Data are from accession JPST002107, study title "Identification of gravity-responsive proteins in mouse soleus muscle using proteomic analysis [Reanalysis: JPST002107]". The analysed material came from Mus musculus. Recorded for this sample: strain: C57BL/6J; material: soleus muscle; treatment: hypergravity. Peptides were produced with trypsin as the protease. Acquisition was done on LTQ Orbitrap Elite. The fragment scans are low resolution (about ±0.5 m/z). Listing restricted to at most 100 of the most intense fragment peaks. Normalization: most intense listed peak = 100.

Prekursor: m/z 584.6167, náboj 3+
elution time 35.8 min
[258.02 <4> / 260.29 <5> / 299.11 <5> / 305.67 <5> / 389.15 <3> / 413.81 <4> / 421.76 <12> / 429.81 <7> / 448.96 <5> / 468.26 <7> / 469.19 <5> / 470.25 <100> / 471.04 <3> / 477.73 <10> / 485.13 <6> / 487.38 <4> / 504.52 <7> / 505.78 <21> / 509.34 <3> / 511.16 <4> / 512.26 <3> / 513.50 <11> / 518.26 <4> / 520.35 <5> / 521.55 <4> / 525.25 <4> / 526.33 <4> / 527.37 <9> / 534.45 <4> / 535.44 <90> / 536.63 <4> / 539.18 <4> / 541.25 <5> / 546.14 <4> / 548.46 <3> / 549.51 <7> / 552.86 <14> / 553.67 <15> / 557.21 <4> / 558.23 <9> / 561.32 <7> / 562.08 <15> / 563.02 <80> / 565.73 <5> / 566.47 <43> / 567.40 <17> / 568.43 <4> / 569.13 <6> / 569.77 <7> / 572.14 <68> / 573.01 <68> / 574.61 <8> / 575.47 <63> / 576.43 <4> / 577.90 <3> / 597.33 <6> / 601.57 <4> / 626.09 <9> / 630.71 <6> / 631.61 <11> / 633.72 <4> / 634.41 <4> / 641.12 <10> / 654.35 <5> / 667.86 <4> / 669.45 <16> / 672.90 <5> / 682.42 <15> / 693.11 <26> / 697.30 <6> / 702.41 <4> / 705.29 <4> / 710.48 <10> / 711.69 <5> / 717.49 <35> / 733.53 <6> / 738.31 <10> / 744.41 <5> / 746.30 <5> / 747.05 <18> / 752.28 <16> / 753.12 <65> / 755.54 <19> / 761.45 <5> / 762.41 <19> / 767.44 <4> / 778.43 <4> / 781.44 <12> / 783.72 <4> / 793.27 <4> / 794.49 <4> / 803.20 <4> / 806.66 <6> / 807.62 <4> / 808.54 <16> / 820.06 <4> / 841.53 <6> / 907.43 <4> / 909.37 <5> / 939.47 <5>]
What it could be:
- [Carbamidomethyl]-QGTFHSQQALEYGTK | 85%
Mass error: +0.5 ppm; Bonds covered: 9 of 14; Protein's organism: Mus musculus
Fragment annotation:
468.26 → y4
597.33 → y5 +E
710.48 → y6 +L
781.44 → y7 +A
563.02 → y10++ +SQQ
631.61 → y11++ +H
470.25 → y12+++ +F
755.54 → y13++ +T
753.12 → b13++